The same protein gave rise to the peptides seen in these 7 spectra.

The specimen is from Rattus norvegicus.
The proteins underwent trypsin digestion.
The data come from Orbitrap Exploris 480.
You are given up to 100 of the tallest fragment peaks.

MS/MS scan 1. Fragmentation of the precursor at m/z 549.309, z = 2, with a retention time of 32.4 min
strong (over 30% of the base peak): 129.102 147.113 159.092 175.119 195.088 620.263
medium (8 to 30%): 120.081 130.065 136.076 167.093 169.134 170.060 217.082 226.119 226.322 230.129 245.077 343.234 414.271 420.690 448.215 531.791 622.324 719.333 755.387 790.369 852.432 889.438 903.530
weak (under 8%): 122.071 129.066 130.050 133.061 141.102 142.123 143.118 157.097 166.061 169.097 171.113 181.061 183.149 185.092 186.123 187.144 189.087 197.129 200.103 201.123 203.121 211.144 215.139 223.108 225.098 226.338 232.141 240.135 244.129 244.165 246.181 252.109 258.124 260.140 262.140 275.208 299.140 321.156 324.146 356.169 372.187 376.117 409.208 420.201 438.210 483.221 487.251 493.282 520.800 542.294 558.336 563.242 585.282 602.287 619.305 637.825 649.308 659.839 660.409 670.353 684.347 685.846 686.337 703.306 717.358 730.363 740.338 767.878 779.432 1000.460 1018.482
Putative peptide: GHGSVFVAPVK (firm)
Identified fragments: 147.113 y_1; 246.181 y_2; 343.234 y_3; 414.271 y_4; 660.409 y_6; 903.530 y_9; 520.800 y_10^2+; 195.088 b_2; 252.109 b_3; 438.210 b_5; 585.282 b_6; 684.347 b_7; 755.387 b_8; 852.432 b_9; 129.102 y_1-H2O; 420.201 b_5-H2O; 167.093 a_2; 226.119 internal-GSV-H2O; 244.129 internal-GSV; 120.081 imm(F)
Looks chimeric with: WAQGGKEVAVGDSEGR (3+), giving 175.119 y_1; 232.141 y_2; 258.124 b_2; 448.215 y_4; 563.242 y_5; 620.263 y_6; 719.333 y_7; 790.369 y_8; 889.438 y_9; 1018.482 y_10

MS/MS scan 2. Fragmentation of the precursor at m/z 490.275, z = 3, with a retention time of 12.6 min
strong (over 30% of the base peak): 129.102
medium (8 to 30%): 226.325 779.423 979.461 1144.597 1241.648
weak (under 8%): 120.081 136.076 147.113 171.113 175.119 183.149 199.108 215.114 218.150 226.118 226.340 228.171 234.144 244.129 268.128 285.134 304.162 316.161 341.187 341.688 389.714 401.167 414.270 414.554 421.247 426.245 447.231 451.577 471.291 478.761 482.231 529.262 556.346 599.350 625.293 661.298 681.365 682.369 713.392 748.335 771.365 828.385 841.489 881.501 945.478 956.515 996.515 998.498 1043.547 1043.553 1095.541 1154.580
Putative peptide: VKPTSDKNQGPVAK (firm)
Identified fragments: 147.113 y_1; 218.150 y_2; 414.270 y_4; 471.291 y_5; 599.350 y_6; 713.392 y_7; 841.489 y_8; 421.247 y_8^2+; 956.515 y_9; 478.761 y_9^2+; 1043.547 y_10; 1144.597 y_11; 1241.648 y_12; 414.554 y_12^3+; 228.171 b_2; 129.102 y_1-H2O; 401.167 internal-PTSD; 529.262 internal-PTSDK

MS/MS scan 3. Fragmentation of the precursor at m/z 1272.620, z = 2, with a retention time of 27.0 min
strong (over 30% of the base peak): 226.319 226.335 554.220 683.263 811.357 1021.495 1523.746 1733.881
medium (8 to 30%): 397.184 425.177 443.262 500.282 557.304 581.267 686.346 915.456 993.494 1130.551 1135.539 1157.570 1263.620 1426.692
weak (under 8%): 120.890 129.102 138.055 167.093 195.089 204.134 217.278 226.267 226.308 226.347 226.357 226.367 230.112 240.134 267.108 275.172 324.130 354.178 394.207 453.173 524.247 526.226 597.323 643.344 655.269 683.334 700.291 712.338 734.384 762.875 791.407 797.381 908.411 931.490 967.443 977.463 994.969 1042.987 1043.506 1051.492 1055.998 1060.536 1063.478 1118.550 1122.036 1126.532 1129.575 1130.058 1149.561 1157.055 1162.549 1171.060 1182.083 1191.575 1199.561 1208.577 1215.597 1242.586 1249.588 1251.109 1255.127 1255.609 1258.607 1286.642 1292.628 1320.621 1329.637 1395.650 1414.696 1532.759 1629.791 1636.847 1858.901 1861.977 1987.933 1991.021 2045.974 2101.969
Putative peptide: TEGHEEKPLPPAQSQTQEGGPAAGK (firm)
Identified fragments: 204.134 y_2; 275.172 y_3; 443.262 y_5; 500.282 y_6; 557.304 y_7; 686.346 y_8; 915.456 y_10; 1043.506 y_11; 1130.551 y_12; 1258.607 y_13; 1329.637 y_14; 1426.692 y_15; 1523.746 y_16; 1733.881 y_18; 1861.977 y_19; 931.490 y_19^2+; 1991.021 y_20; 1060.536 y_21^2+; 1157.570 y_23^2+; 425.177 b_4; 554.220 b_5; 683.263 b_6; 811.357 b_7; 908.411 b_8; 1021.495 b_9; 1118.550 b_10; 1215.597 b_11; 1286.642 b_12; 1414.696 b_13; 1629.791 b_15; 1858.901 b_17; 1987.933 b_18; 2101.969 b_20; 1051.492 b_20^2+; 1135.539 b_22^2+; 1171.060 b_23^2+; 1199.561 b_24^2+; 129.102 y_1-H2O; 797.381 y_9-NH3; 1042.987 b_20-NH3^2+; 1126.532 b_22-H2O^2+; 1162.549 b_23-NH3^2+; 397.184 a_4; 526.226 a_5; 655.269 a_6; 993.494 a_9; 1263.620 precursor-H2O^2+; 167.093 internal-GH-CO; 195.089 internal-GH; 230.112 internal-QT; 240.134 internal-PAA; 267.108 internal-HE; 324.130 internal-EGH; 394.207 internal-PPAQ; 453.173 internal-EGHE; 524.247 internal-HEEK

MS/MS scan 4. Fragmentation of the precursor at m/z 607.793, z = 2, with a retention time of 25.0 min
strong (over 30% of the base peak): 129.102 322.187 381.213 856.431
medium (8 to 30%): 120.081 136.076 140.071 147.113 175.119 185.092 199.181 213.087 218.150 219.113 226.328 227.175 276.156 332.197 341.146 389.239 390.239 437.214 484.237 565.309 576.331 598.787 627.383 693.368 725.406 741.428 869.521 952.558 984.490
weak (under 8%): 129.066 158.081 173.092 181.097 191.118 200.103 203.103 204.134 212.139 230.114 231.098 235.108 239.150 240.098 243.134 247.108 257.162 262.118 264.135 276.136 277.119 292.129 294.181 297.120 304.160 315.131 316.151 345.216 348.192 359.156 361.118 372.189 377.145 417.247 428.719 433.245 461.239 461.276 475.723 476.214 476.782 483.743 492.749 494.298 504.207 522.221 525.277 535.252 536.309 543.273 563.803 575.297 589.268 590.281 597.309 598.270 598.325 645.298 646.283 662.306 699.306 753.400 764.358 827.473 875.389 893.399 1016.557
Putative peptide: ETQYQKDFR (firm)
Identified fragments: 175.119 y_1; 322.187 y_2; 437.214 y_3; 565.309 y_4; 693.368 y_5; 856.431 y_6; 428.719 y_6^2+; 984.490 y_7; 492.749 y_7^2+; 543.273 y_8^2+; 231.098 b_2; 359.156 b_3; 522.221 b_4; 893.399 b_7; 483.743 y_7-H2O^2+; 484.237 y_7-NH3^2+; 213.087 b_2-H2O; 341.146 b_3-H2O; 504.207 b_4-H2O; 875.389 b_7-H2O; 203.103 a_2; 598.787 precursor-H2O^2+; 230.114 internal-TQ; 257.162 internal-QK; 264.135 internal-QY-CO; 292.129 internal-QY; 372.189 internal-QKD; 535.252 internal-YQKD; 120.081 imm(F); 136.076 imm(Y)
Looks chimeric with: AQM(+15.99)KNPILER (2+), giving 200.103 b_2; 304.160 y_2; 417.247 y_3; 627.383 y_5; 741.428 y_6; 869.521 y_7; 1016.557 y_8

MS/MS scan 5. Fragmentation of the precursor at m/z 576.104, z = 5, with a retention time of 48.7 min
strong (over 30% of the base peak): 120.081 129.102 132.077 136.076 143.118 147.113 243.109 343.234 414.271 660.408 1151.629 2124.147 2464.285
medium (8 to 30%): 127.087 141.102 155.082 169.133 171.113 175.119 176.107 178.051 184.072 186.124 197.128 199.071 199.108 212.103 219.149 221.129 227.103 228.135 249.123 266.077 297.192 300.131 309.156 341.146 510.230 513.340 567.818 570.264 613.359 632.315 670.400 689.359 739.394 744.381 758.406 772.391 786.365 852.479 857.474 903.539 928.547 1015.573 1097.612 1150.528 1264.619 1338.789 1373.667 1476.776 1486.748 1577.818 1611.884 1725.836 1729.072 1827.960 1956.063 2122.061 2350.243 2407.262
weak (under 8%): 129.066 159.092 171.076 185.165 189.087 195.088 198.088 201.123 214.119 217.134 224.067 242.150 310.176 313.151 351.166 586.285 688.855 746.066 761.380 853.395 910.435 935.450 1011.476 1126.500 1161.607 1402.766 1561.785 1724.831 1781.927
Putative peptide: NQGLGGPEPAKDTGTDLKGHGSVFVAPVK (firm)
Identified fragments: 147.113 y_1; 343.234 y_3; 414.271 y_4; 513.340 y_5; 660.408 y_6; 903.539 y_9; 1097.612 y_11; 613.359 y_12^2+; 1338.789 y_13; 1611.884 y_16; 1827.960 y_18; 1956.063 y_19; 2124.147 y_21; 2350.243 y_23; 2407.262 y_24; 2464.285 y_25; 243.109 b_2; 300.131 b_3; 129.102 y_1-H2O; 510.230 b_6-NH3; 212.103 internal-GGP; 228.135 internal-GLG; 297.192 internal-PAK; 341.146 internal-GGPE; 120.081 imm(F)

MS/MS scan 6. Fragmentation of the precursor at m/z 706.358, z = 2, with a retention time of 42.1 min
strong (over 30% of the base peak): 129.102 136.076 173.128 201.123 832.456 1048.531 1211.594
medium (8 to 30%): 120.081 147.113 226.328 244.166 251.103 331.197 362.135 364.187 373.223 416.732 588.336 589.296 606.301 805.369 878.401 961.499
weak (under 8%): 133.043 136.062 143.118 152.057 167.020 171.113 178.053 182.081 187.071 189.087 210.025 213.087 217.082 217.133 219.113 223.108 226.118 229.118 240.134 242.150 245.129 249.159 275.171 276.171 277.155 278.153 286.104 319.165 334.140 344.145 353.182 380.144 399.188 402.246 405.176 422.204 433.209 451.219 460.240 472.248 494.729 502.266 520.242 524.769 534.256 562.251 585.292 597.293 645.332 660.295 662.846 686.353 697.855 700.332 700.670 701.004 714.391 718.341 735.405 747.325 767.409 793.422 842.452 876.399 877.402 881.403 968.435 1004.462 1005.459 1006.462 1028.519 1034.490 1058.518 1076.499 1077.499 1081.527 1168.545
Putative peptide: SLYSEPFKESPK (firm)
Identified fragments: 147.113 y_1; 244.166 y_2; 331.197 y_3; 460.240 y_4; 588.336 y_5; 735.405 y_6; 832.456 y_7; 416.732 y_7^2+; 961.499 y_8; 1048.531 y_9; 524.769 y_9^2+; 1211.594 y_10; 606.301 y_10^2+; 662.846 y_11^2+; 201.123 b_2; 364.187 b_3; 451.219 b_4; 1081.527 b_9; 1168.545 b_10; 129.102 y_1-H2O; 472.248 y_8-H2O^2+; 597.293 y_10-H2O^2+; 433.209 b_4-H2O; 562.251 b_5-H2O; 173.128 a_2; 189.087 internal-SE-CO; 217.082 internal-SE; 217.133 internal-PF-CO; 223.108 internal-YS-CO; 245.129 internal-PF; 249.159 internal-LY-CO; 251.103 internal-YS; 276.171 internal-FK; 277.155 internal-LY; 362.135 internal-YSE-H2O; 373.223 internal-PFK; 380.144 internal-YSE; 502.266 internal-EPFK; 589.296 internal-PFKES; 686.353 internal-PFKESP; 120.081 imm(F); 136.076 imm(Y)

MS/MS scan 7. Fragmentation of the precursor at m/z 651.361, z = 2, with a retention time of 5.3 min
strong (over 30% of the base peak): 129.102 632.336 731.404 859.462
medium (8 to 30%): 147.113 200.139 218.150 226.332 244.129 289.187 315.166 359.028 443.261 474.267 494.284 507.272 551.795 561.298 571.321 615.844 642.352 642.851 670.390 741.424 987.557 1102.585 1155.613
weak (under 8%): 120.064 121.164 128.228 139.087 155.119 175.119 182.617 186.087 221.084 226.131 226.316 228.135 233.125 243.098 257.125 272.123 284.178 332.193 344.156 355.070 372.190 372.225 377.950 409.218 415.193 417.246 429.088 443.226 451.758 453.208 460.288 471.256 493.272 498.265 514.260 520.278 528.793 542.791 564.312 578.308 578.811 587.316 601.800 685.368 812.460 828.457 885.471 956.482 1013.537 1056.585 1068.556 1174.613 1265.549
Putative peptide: AKDKQVASGQAAK (firm)
Identified fragments: 147.113 y_1; 218.150 y_2; 289.187 y_3; 417.246 y_4; 474.267 y_5; 561.298 y_6; 632.336 y_7; 731.404 y_8; 859.462 y_9; 987.557 y_10; 494.284 y_10^2+; 1102.585 y_11; 551.795 y_11^2+; 615.844 y_12^2+; 200.139 b_2; 315.166 b_3; 443.261 b_4; 571.321 b_5; 670.390 b_6; 741.424 b_7; 828.457 b_8; 885.471 b_9; 1013.537 b_10; 507.272 b_10^2+; 542.791 b_11^2+; 1155.613 b_12; 578.308 b_12^2+; 129.102 y_1-H2O; 498.265 b_10-H2O^2+; 642.352 precursor-H2O^2+; 642.851 precursor-NH3^2+; 186.087 internal-GQ; 228.135 internal-QV; 244.129 internal-KD; 257.125 internal-GQA; 344.156 internal-ASGQ; 372.190 internal-DKQ; 372.225 internal-KDK; 471.256 internal-DKQV

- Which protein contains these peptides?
  Microtubule-associated protein 6 (Map6, Q63560).

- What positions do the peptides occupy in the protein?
  ETQYQKDFR (151-159), TEGHEEKPLPPAQSQTQEGGPAAGK (248-272), SLYSEPFKESPK (537-548), AKDKQVASGQAAK (572-584), VKPTSDKNQGPVAK (617-630), NQGLGGPEPAKDTGTDLKGHGSVFVAPVK (813-841), GHGSVFVAPVK (831-841).

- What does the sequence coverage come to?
  Out of 952 residues, 102; that is 11%.